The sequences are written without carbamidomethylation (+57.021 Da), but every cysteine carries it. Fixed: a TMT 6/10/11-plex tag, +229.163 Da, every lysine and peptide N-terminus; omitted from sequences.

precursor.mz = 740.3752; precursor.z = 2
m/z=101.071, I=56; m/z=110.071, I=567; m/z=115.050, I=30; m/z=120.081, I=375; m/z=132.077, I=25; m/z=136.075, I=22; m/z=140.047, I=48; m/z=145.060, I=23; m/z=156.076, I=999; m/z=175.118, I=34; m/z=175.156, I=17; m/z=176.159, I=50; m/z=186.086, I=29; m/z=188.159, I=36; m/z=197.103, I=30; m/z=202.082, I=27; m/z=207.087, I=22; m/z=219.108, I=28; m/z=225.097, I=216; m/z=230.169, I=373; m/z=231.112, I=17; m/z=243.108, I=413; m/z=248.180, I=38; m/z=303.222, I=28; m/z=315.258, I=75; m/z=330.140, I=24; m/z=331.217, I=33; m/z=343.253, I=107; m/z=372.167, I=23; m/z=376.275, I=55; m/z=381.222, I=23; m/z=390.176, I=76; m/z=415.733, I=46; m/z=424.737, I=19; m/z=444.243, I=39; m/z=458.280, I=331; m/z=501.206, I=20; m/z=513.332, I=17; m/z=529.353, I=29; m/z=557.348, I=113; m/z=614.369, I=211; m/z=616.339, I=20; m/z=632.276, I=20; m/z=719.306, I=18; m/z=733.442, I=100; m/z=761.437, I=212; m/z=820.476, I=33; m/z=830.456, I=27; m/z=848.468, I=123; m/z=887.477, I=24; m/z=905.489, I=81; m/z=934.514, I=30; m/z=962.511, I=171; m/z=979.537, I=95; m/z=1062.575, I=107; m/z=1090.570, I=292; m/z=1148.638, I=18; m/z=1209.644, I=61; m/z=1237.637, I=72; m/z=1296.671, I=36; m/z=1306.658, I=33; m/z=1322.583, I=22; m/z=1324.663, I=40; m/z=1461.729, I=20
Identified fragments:
y1 156.076
immonium H 110.071
y2 243.108
immonium F 120.081
whole tag 230.169
b2 458.280
b9 1090.570
y2-H2O 225.097
b5 761.437
b4 614.369
b8 962.511
b6 848.468
b3 557.348
a9 1062.575
b1 343.253
a5 733.442
b7 905.489
y3 390.176
a1 315.258
b10 1237.637
a10 1209.644
immonium Q 101.071
b11 1324.663
a11 1296.671
b11-H2O 1306.658
a6 820.476
internal GG 115.050
a8 934.514
a3 529.353
internal GQ 186.086
internal SGG 202.082
b6-H2O 830.456
internal SGGQ 330.140
b7-H2O 887.477
y3-H2O 372.167
internal SG 145.060
y4-NH3 501.206
y6 632.276
y7 719.306
Sequence: IDVGFSGGQFSH
How sure: very strong
Calculated monoisotopic mass: 1478.7357 Da
Explained intensity: 87%
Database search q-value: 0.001
Taxon: Nematostella vectensis
Termini: one end was not made by the enzyme

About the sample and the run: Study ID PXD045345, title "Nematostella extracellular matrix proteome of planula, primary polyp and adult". The sample was sourced from Nematostella vectensis. The study defines the extracellular matrix proteome (matrisome) of the sea anemone Nematostella vectensis and how it changes across life stages. Decellularized mesoglea from planula larvae (3 dpf), primary polyps (10 dpf) and adults was analysed in biological triplicates by TMT9plex quantitative proteomics with high pH fractionation. Recorded for this sample: material: decellularized mesoglea (extracellular matrix). The peptides result from digestion with trypsin. Instrument: Q Exactive.